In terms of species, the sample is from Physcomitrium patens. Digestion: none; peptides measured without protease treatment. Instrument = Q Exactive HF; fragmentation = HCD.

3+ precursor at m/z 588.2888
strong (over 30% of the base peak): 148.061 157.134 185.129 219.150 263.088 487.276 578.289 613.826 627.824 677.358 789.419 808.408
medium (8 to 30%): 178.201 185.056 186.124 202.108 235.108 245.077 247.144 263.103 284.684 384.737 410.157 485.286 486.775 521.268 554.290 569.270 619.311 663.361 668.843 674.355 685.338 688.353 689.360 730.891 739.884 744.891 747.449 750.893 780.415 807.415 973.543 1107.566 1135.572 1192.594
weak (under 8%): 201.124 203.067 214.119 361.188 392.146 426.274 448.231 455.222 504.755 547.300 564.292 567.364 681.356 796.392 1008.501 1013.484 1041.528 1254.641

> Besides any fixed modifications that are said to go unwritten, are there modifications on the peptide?
No, none.

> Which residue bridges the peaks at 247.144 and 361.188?
Delta = 114.044; match: asparagine (N) (residue mass 114.043).

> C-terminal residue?
The residue is glutamate (E).

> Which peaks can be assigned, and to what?
y1 148.061
internal-KG 186.124
internal-VN 214.119
a2 219.150
internal-FD-CO 235.108
y2-H2O 245.077
b2 247.144
y2 263.088
internal-FD 263.103
b3 361.188
y3-H2O 392.146
y3 410.157
internal-PHNV 448.231
b9 2+ 521.268
internal-PHNVV 547.300
b10 2+ 578.289
b11-NH3 2+ 619.311
b11 2+ 627.824
b12-NH3 2+ 668.843
b12 2+ 677.358
b13 2+ 750.893
b7 807.415
b14 2+ 808.408
b9 1041.528
b11 1254.641

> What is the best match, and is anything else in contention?
FVNNKGFPHNVVFDE
How sure: very high
Could also be: none close